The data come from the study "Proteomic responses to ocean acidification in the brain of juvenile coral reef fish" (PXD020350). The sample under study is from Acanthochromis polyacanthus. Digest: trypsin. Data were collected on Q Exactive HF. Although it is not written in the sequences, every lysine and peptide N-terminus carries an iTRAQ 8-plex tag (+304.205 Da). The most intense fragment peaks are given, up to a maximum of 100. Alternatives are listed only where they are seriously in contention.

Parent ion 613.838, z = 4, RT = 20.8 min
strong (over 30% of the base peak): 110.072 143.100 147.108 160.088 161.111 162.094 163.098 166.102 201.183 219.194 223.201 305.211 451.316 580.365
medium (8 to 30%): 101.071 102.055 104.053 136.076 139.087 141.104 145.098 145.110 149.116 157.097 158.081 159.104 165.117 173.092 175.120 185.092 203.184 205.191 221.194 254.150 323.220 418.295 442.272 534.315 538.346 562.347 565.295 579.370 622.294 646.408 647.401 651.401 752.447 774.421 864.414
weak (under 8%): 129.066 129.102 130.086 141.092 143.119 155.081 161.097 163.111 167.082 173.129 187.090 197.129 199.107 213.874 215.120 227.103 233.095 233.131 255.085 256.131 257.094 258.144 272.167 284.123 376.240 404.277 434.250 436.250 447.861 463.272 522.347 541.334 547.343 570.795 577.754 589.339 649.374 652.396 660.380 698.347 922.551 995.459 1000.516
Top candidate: HFANPEGTATTVGLTAEK - near certain
Modified residues: only the fixed ones
Chemical formula: C94[13C]14H174N28[15N]2O34
Explained intensity: 25%
Bond coverage: 10 of 17
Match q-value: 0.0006
Organism: Acanthochromis polyacanthus
Interpreted peaks:
102.06 → imm E
110.07 → imm H
258.14 → internal TVG
284.12 → internal PEG
305.21 → whole tag
442.27 → b1
451.32 → y1
562.35 → y2-H2O
570.80 → b8-H2O^2+
580.37 → y2
589.34 → b2
651.40 → y3
660.38 → b3
752.45 → y4
774.42 → b4
922.55 → y6
1000.52 → b6